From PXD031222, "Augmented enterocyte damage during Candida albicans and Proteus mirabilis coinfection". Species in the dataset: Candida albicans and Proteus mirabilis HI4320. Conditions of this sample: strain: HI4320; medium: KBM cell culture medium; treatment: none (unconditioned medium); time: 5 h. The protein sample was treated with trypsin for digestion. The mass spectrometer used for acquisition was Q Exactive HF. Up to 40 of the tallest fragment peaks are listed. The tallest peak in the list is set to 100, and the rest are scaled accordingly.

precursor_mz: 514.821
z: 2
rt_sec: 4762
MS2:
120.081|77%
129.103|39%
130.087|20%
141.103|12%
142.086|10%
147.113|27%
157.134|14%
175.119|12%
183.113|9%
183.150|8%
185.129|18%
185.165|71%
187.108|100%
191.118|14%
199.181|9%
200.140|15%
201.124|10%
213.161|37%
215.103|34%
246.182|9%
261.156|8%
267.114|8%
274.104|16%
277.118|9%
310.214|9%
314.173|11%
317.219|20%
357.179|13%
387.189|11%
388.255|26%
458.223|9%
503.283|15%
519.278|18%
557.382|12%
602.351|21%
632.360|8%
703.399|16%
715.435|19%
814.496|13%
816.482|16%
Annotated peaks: 147.113: y1; 246.182: y2; 317.219: y3; 519.278: y5; 632.360: y6; 703.399: y7; 816.482: y8; 213.161: b2; 129.103: y1-H2O; 130.087: y1-NH3; 185.165: a2; 274.104: internal-SDA; 387.189: internal-AISD
Rank 1: VLLAISDAVK (confidence 0.99)
Mods: none
Matched intensity: 38%
Bonds covered: 7 of 9
Taxon: Proteus mirabilis
Precursor neutral mass: 1027.627 Da
Likely co-fragmented peptide: DVVLVDAGLK, 2+, precursor 514.80. Ions: 215.103: b2; 314.173: b3; 388.255: y4; 503.283: y5; 602.351: y6; 715.435: y7